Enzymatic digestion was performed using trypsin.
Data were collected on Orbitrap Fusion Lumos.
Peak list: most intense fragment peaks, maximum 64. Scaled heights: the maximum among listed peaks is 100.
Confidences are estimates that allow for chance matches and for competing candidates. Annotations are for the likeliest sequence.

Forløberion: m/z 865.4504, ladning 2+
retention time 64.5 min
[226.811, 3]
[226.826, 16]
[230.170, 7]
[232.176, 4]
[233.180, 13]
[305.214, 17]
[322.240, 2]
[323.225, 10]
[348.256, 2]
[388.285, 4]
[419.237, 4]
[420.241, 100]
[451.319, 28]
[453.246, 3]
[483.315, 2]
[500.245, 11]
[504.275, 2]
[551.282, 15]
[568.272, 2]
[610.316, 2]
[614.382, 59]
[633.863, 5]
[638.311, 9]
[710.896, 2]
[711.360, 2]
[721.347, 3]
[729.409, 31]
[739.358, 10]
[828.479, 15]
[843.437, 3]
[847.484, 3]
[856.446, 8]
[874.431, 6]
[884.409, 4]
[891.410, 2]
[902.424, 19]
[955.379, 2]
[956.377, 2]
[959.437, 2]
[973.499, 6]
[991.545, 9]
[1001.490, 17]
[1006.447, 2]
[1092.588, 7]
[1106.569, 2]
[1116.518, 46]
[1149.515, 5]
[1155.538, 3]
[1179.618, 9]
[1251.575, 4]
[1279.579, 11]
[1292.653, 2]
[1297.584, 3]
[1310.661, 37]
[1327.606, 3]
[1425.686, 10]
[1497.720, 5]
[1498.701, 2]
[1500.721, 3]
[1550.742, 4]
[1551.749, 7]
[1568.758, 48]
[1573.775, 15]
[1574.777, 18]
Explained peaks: 451.319 (y1+), 614.382 (y2+), 729.409 (y3+), 828.479 (y4+), 991.545 (y5+), 1092.588 (y6+), 1179.618 (y7+), 1310.661 (y8+), 420.241 (b1+), 551.282 (b2+), 638.311 (b3+), 739.358 (b4+), 902.424 (b5+), 1001.490 (b6+), 1116.518 (b7+), 1279.579 (b8+), 1292.653 (y8-H2O+), 721.347 (b4-H2O+), 884.409 (b5-H2O+), 610.316 (a3+), 711.360 (a4+), 874.431 (a5+), 973.499 (a6+), 856.446 (p-H2O++), 305.214 (intact tag)
Possible identities:
1. (+304.21)-N(+0.98)MSTYVDYK(+304.21) (secure)
Calculated mass: 1728.8890 Da | Intensity explained: 66% | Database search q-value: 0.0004 | Neutral mass: 1728.886 Da | Stretches of unproven order: none